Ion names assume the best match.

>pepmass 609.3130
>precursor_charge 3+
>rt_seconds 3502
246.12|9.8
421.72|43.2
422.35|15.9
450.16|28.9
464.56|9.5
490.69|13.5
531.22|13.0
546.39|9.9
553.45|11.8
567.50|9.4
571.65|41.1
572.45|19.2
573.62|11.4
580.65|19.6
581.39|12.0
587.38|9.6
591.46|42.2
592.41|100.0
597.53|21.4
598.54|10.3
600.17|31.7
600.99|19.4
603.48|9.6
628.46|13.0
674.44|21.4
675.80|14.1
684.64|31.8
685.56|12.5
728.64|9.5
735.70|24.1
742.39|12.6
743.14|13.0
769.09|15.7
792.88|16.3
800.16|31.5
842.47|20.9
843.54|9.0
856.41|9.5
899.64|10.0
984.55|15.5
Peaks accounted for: y2 246.12; y8^2 421.72; b9^2 464.56; b5-18 553.45; y12^2 or b5 571.65; y13^2 628.46; y6 674.44; b6 or y14^2 684.64; y8 842.47; y8 M+1 843.54; b8 856.41; y9 899.64; b10 984.55
Candidates, best first: {"ENTIIIDGAGPAADIEAR": "90%"}
Modifications: none
Formula: C77H128N22O29
Precursor error: -2.5 ppm
Share of listed intensity explained: 31%

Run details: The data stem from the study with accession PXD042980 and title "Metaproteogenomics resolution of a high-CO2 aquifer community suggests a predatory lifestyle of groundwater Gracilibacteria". Recorded for this sample: organism: groundwater microbial community; material: filtered groundwater biomass; setting: high-CO2 cold-water geyser groundwater; extract: SDS protein extract, in-gel tryptic digest. Proteolysis: trypsin. Tandem mass spectra were obtained on LTQ Orbitrap Elite by means of CID fragmentation. Fragment masses are of low resolution, good to about 0.5 m/z.